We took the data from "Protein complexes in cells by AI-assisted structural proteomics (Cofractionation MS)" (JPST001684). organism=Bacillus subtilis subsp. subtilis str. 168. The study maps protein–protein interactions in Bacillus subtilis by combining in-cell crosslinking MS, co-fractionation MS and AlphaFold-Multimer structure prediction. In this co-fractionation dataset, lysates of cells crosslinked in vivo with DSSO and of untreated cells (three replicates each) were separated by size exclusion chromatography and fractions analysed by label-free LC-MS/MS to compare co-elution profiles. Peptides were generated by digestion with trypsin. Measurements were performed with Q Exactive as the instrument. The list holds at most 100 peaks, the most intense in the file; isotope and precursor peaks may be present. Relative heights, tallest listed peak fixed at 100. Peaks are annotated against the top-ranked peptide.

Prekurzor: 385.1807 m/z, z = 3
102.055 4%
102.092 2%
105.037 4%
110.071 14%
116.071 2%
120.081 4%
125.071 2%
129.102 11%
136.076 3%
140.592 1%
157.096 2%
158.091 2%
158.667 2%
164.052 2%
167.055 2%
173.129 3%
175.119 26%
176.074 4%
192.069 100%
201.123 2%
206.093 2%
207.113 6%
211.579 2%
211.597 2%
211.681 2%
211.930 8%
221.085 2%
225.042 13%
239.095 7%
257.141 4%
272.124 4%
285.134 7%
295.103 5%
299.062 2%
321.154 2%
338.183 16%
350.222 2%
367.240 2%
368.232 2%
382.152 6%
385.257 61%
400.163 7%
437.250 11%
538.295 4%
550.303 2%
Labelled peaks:
175.12  y1 +R
338.18  y2 +Y
437.25  y3 +V
538.30  y4 +T
285.13  b2 +HF
400.16  b3 +D
158.09  y1-NH3
321.15  y2-NH3
382.15  b3-H2O
257.14  a2
102.06  E immonium
110.07  H immonium
120.08  F immonium
136.08  Y immonium
ID: HFDESTVYR
Posterior probability: 99%
Formula: C51H72N14O17 | Theoretical neutral mass: 1152.5200 Da | Mass error: +0.2 ppm | Backbone bonds with an ion: 6 of 8 | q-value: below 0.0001 | Species: Bacillus subtilis | Stretches of unproven order: H1-F2, E4-S5